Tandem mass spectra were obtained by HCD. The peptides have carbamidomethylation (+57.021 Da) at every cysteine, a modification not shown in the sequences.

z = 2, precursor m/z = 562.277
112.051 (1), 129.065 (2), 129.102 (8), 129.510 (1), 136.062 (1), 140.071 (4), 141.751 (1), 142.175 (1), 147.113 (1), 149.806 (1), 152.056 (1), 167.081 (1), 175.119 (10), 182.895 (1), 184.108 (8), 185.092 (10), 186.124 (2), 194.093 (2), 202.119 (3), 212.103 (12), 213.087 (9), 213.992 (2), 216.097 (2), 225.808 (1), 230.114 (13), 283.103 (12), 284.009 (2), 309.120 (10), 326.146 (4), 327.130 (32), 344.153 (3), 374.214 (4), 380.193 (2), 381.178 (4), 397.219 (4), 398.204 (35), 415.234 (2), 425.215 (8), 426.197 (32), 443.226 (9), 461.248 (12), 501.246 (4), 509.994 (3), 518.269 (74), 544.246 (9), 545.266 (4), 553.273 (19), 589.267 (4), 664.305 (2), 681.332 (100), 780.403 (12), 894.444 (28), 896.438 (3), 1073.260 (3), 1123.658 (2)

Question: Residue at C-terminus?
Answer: Arginine, symbol R.

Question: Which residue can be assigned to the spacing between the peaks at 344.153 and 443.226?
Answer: The spacing of 99.073 matches valine (V), whose residue mass is 99.068.

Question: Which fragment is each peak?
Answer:
- 175.119: y(1)
- 374.214: y(3)
- 461.248: y(4)
- 518.269: y(5)
- 681.332: y(6)
- 780.403: y(7)
- 894.444: y(8)
- 230.114: b(2)
- 344.153: b(3)
- 443.226: b(4)
- 501.246: y(5)-NH3
- 664.305: y(6)-NH3
- 212.103: b(2)-H2O
- 213.087: b(2)-NH3
- 326.146: b(3)-H2O
- 327.130: b(3)-NH3
- 425.215: b(4)-H2O
- 426.197: b(4)-NH3
- 589.267: b(5)-NH3
- 202.119: a(2)
- 415.234: a(4)
- 553.273: prec-H2O++
- 216.097: int(TN)

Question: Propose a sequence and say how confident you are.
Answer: QTNVYGSAQR - very high, 99%

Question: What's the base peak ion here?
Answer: The peak at m/z 681.332 is the ion y(6), which here means the last 6 residues (YGSAQR), charge 1+.

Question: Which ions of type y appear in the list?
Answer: y1, y3, y4, y5, y6, y7 and y8.

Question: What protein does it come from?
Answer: Heterogeneous nuclear ribonucleoprotein U-like protein 1 (HNRNPUL1, Q9BUJ2), residues 506 to 515.